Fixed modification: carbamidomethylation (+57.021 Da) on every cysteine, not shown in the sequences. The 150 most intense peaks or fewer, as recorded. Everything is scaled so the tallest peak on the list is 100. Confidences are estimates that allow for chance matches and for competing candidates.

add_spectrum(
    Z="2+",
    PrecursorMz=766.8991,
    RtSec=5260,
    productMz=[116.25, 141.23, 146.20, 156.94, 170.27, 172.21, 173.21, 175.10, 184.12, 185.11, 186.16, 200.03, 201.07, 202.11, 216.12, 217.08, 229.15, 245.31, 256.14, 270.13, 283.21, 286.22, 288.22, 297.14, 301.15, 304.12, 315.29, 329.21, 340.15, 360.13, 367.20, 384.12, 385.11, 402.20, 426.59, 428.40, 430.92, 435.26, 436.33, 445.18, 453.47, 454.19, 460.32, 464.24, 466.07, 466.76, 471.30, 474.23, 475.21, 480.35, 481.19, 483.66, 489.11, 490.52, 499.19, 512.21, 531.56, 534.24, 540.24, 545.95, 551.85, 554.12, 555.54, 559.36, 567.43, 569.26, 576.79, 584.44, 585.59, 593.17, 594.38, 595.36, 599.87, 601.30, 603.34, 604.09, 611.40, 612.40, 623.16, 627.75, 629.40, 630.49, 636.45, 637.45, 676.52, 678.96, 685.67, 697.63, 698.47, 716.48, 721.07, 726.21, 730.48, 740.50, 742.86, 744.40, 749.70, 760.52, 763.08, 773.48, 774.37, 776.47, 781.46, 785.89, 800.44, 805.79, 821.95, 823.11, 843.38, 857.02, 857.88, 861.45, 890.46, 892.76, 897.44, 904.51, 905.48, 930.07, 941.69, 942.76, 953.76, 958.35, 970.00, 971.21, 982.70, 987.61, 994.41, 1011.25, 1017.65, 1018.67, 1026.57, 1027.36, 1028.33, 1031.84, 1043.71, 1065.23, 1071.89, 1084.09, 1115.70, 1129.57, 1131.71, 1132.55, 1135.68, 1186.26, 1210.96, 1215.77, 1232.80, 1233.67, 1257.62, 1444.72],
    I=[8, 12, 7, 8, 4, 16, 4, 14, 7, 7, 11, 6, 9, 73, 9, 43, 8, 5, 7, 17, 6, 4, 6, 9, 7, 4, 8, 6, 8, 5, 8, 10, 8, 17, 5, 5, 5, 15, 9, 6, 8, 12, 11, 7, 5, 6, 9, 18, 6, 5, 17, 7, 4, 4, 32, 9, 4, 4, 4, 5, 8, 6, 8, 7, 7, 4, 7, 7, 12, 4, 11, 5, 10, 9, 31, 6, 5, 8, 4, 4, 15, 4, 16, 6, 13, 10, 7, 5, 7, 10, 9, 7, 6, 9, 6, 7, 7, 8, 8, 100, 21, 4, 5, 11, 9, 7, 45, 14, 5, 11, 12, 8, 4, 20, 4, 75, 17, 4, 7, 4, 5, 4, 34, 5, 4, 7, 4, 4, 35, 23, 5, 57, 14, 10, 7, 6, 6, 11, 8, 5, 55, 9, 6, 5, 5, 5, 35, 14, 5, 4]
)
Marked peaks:
175.10  y1+
288.22  y2+
474.23  y3+
603.34  y4+
716.48  y5+
773.48  y6+
904.51  y7+
1017.65  y8+
1131.71  y9+
1232.80  y10+
202.11  b2+
301.15  b3+
402.20  b4+
629.40  b6+
760.52  b7+
698.47  y5-H2O+
184.12  b2-H2O+
185.11  b2-NH3+
283.21  b3-H2O+
499.19  b5-NH3+
611.40  b6-H2O+
612.40  b6-NH3+
800.44  b8-NH3+
475.21  y3+ 13C
630.49  b6+ 13C
774.37  y6+ 13C
905.48  y7+ 13C
1018.67  y8+ 13C
1132.55  y9+ 13C
1233.67  y10+ 13C
Sequences that fit: {"SNVTNLMGIEWLR": 0.99}
Modified residues: none; Molecular formula: C67H109N19O20S; Monoisotopic mass: 1531.7817 Da; Mass error: +1.3 ppm; Intensity explained: 39%; Backbone bonds with an ion: 11 of 12; Protein: Amidinotransferase (gatm, A0A1S1P0T0); Location: 243-255; Measured neutral mass: 1531.784 Da; Order taken from the database: S1-N2

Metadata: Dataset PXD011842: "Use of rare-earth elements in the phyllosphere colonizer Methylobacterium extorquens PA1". Sample origin: Methylorubrum extorquens PA1. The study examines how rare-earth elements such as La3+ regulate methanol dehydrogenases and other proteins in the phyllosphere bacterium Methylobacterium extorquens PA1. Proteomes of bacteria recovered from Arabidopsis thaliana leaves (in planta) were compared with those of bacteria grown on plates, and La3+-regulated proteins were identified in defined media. Recorded for this sample: strain: PA1; material: bacterial cells. Proteins were cut into peptides with trypsin. Precursors were fragmented using HCD; instrument: Orbitrap Fusion. Low-resolution MS/MS; allow 0.5 m/z on fragment masses.